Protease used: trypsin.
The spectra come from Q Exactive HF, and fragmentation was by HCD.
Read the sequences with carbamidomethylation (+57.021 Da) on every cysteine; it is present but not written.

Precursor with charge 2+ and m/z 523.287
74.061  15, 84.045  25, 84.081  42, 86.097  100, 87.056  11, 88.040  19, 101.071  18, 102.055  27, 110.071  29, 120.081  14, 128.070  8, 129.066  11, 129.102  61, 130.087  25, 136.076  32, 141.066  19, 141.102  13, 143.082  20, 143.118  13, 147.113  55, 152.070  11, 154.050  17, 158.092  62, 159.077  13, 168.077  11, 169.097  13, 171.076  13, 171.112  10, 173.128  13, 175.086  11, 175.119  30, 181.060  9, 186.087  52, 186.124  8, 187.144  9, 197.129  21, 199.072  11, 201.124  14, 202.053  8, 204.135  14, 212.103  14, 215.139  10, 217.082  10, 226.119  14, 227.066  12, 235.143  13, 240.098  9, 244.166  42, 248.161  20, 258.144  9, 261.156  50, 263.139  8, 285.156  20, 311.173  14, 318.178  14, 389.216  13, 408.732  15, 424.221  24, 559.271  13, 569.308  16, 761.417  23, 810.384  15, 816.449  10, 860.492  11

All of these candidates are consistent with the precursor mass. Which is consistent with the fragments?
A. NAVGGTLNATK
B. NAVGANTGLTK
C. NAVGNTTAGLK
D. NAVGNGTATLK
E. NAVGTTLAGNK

Choice E (NAVGTTLAGNK).

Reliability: 99%
Labelled peaks:
* 74.061 = immonium T
* 84.081 = immonium K-NH3
* 86.097 = immonium L/I
* 87.056 = a1
* 129.102 = y1-H2O
* 130.087 = y1-NH3
* 147.113 = y1
* 158.092 = a2
* 168.077 = b2-H2O
* 186.087 = b2
* 258.144 = internal-VGT
* 261.156 = y2
* 285.156 = b3
* 318.178 = y3
* 389.216 = y4
* 761.417 = y8
* 860.492 = y9